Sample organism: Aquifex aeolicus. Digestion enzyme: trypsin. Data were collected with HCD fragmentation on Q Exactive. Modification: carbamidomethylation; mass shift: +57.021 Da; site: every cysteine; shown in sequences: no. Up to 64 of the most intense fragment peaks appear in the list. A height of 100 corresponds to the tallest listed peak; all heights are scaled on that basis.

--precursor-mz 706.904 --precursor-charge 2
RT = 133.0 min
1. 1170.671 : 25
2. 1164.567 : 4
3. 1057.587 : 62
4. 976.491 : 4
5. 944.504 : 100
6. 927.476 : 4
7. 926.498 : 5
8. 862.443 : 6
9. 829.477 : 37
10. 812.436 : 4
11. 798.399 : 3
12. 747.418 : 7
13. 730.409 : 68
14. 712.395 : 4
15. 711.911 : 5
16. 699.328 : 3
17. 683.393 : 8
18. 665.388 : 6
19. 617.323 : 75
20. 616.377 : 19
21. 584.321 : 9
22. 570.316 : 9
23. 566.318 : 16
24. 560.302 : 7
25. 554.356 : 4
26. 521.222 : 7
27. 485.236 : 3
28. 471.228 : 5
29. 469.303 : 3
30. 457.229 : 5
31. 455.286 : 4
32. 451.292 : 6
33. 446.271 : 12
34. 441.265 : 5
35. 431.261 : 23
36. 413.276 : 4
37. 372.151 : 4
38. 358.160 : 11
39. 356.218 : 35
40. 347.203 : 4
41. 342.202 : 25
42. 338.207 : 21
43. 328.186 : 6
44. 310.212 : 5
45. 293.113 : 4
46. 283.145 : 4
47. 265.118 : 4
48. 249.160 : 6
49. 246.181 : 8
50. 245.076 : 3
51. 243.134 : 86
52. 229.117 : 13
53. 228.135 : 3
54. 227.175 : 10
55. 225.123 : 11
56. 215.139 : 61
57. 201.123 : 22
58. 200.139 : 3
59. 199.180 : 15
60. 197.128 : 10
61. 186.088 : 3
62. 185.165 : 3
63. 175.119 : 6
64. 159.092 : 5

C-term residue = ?
K, that is, lysine.

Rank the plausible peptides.
#1 ELLLDVLGEGQVK | 99%

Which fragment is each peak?
m/z 246.181: y(2)
m/z 431.261: y(4)
m/z 560.302: y(5)
m/z 617.323: y(6)
m/z 730.409: y(7)
m/z 829.477: y(8)
m/z 944.504: y(9)
m/z 1057.587: y(10)
m/z 1170.671: y(11)
m/z 243.134: b(2)
m/z 356.218: b(3)
m/z 469.303: b(4)
m/z 683.393: b(6)
m/z 712.395: y(7)-H2O
m/z 926.498: y(9)-H2O
m/z 927.476: y(9)-NH3
m/z 225.123: b(2)-H2O
m/z 338.207: b(3)-H2O
m/z 451.292: b(4)-H2O
m/z 566.318: b(5)-H2O
m/z 665.388: b(6)-H2O
m/z 215.139: a(2)
m/z 186.088: internal GQ
m/z 199.180: internal LL-CO
m/z 200.139: internal QV-CO
m/z 227.175: internal LL
m/z 228.135: internal QV
m/z 328.186: internal LDV
m/z 342.202: internal LLD
m/z 372.151: internal GEGQ
m/z 455.286: internal LLLD
Apparently also in the isolation window: DIEYIYSASTNDMGIVTAR (3+), giving y(1) 175.119, b(2) 229.117, y(3) 347.203, b(3) 358.160, y(4) 446.271, b(4) 521.222, y(6) 616.377, y(7) 747.418, y(8) 862.443, y(9) 976.491, y(11) 1164.567